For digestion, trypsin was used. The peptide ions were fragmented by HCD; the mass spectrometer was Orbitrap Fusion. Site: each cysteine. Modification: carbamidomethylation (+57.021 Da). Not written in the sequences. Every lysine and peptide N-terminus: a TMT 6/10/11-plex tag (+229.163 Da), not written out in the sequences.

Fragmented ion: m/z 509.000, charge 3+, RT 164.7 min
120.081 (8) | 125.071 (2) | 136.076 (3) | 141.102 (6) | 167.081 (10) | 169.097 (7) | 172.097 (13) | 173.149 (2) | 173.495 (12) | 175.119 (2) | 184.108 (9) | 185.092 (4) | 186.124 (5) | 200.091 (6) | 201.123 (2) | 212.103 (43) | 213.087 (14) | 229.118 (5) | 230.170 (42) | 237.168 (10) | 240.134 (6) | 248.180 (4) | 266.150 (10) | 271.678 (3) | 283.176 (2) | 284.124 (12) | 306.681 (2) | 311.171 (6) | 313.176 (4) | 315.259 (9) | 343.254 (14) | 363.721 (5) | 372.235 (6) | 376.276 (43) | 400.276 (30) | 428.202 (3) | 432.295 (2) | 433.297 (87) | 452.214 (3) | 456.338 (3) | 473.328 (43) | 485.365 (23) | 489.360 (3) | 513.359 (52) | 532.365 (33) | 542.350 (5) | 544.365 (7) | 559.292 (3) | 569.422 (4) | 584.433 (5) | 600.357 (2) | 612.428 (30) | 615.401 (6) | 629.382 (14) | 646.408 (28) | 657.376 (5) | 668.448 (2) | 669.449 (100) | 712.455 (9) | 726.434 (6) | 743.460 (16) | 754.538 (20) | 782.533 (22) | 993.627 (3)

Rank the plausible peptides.
IGIVGLPNVGK
Posterior probability: 0.99
Runners-up: nothing close

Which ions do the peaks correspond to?
| m/z | ion |
|---|---|
| 376.276 | y1 |
| 433.297 | y2 |
| 532.365 | y3 |
| 646.408 | y4 |
| 743.460 | y5 |
| 372.235 | y5++ |
| 343.254 | b1 |
| 400.276 | b2 |
| 513.359 | b3 |
| 612.428 | b4 |
| 669.449 | b5 |
| 782.533 | b6 |
| 993.627 | b8 |
| 629.382 | y4-NH3 |
| 726.434 | y5-NH3 |
| 363.721 | y5-NH3++ |
| 315.259 | a1 |
| 485.365 | a3 |
| 584.433 | a4 |
| 754.538 | a6 |
| 184.108 | int PN-CO |
| 212.103 | int PN |
| 311.171 | int PNV |
| 230.170 | cleaved tag |

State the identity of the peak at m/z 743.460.
m/z 743.460 represents y5, namely the last 5 residues (PNVGK), charge 1+.

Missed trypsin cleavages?
There are none.

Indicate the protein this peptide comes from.
Obg-like ATPase 1 (OLA1, A0A8D1BHG0), residues 43 to 53 (other genes whose proteins hold it: 1).